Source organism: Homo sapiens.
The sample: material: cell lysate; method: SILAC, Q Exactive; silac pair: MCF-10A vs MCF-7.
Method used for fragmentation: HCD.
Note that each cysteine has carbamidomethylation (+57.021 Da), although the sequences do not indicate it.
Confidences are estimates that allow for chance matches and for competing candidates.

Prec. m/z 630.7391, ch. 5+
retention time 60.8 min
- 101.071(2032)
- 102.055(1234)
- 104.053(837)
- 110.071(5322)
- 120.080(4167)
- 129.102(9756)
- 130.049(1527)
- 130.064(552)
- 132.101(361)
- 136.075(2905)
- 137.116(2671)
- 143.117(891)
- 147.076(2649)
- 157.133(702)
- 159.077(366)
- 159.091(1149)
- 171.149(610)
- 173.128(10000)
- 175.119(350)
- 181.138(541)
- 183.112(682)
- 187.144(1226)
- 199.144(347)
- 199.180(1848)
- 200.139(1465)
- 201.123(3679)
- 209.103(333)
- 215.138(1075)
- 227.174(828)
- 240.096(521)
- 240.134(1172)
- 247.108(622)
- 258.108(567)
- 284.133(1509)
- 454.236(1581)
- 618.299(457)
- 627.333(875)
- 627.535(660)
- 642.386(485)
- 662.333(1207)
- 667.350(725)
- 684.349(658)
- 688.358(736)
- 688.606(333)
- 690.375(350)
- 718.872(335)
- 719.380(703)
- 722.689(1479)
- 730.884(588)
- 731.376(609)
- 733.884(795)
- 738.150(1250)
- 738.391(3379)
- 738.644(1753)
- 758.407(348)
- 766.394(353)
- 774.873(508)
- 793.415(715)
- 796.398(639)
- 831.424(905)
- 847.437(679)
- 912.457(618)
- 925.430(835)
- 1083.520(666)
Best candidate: TVAKLEKTIDDLEEKLAQAKEENVGLHQ
Confidence: very high, 99%
PTMs: none
Mass error: -0.8 ppm
Share of listed intensity explained: 49%
Cleavages seen: 14 of 27
Protein match: Tropomyosin alpha-4 chain (TPM4, P67936)
Residues: 209-236
Peak assignments: 173.13: a2, 110.07: imm H, 201.12: b2, 147.08: y1, 101.07: imm Q, 454.24: y4, 130.05: y1-NH3, 284.13: y2, 722.69: y19 3+, 200.14: internal-AK, 102.06: imm E, 187.14: internal-TI-CO, 662.33: y12 2+, 215.14: internal-TI, 627.33: prec-NH3 5+, 925.43: y8, 667.35: y6, 793.42: b14 2+, 183.11: b2-H2O, 847.44: y15 2+, 1083.52: y19 2+, 627.54: prec-NH3 5+ iso1, 684.35: y18 3+, 796.40: y7, 642.39: b6, 618.30: y11-NH3 2+, 718.87: y13 2+